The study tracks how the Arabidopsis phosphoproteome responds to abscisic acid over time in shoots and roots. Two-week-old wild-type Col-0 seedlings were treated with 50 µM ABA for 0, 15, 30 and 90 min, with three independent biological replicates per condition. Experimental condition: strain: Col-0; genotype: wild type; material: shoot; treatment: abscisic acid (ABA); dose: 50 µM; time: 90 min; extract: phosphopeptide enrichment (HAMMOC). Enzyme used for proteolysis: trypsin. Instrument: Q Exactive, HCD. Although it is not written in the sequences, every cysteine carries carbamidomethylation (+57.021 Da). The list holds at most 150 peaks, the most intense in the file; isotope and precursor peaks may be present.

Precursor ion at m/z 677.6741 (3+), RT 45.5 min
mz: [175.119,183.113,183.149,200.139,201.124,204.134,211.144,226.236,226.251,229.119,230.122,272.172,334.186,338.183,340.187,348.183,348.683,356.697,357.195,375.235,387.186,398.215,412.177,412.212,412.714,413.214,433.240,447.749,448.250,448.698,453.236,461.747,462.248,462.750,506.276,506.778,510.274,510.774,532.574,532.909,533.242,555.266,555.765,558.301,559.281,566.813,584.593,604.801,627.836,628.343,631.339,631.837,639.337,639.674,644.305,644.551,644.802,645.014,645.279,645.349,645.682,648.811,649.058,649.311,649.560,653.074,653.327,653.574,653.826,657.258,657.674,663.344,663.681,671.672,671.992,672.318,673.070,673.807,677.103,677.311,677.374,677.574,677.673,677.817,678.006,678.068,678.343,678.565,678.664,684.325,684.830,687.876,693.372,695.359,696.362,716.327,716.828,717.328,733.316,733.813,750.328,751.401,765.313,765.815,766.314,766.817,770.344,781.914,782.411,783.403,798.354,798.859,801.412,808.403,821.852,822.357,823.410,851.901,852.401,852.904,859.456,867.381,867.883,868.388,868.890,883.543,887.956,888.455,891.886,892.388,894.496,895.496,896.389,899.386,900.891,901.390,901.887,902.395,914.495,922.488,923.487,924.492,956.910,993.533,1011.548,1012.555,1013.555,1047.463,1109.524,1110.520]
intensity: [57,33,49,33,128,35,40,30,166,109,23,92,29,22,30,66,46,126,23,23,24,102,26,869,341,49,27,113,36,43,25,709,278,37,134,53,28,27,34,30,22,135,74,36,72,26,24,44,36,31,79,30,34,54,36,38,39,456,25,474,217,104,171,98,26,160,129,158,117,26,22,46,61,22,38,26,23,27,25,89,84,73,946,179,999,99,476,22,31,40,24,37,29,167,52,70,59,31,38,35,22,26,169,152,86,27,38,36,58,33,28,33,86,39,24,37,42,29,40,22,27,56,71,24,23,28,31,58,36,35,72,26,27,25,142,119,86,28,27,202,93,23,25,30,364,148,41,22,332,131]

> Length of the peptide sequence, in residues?
Length: 19 residues.

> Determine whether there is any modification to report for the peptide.
Yes, specifically phosphorylation on S15.

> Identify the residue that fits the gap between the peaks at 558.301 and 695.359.
The match is histidine (H): gap 137.058, residue mass 137.059.

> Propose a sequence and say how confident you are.
#1 RVGGSTHQVPIEIGS(ph)TQGK: 90%
#2 RVGGSTHQVPIEIGST(ph)QGK: 5%
The doubt is over which residue is modified.

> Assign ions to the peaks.
678.01 → parent³⁺+i
677.67 → parent³⁺
412.21 → b8²⁺
461.75 → b9²⁺
678.34 → parent³⁺+2i
645.35 → parent-H3PO4³⁺+i
645.01 → parent-H3PO4³⁺
1011.55 → y10-H3PO4
412.71 → b8²⁺+i
1109.52 → y10
462.25 → internal HQVP
645.68 → parent-H3PO4³⁺+2i
922.49 → b9
695.36 → b7
1012.56 → y10-H3PO4+i
555.27 → y10²⁺
506.28 → y10-H3PO4²⁺
1110.52 → y10+i
923.49 → b9+i
801.41 → y8-H3PO4
631.34 → b12²⁺
555.77 → y10²⁺+i
559.28 → y6-H3PO4
894.50 → a9
348.18 → b7²⁺
782.41 → y15-H3PO4²⁺
506.78 → y10-H3PO4²⁺+i
696.36 → b7+i
413.21 → b8²⁺+2i
183.15 → internal PI-CO
348.68 → b7²⁺+i
604.80 → y11²⁺
823.41 → b8
1013.56 → y10-H3PO4+2i
211.14 → internal PI
770.34 → y7
671.99 → parent-NH3³⁺
687.88 → b13²⁺
558.30 → b6
204.13 → y2
631.84 → b12²⁺+i
340.19 → internal PIE
510.27 → b10²⁺
914.50 → y9-H3PO4
510.77 → b10²⁺+i
433.24 → y4
566.81 → b11²⁺
657.26 → y6
895.50 → a9+i
899.39 → y8
453.24 → b9-NH3²⁺
924.49 → b9+2i
671.67 → parent-H2O³⁺

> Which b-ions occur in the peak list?
b6, b7, b8, b9, b10, b11, b12 and b13.

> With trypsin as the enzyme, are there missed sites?
1, located after R1.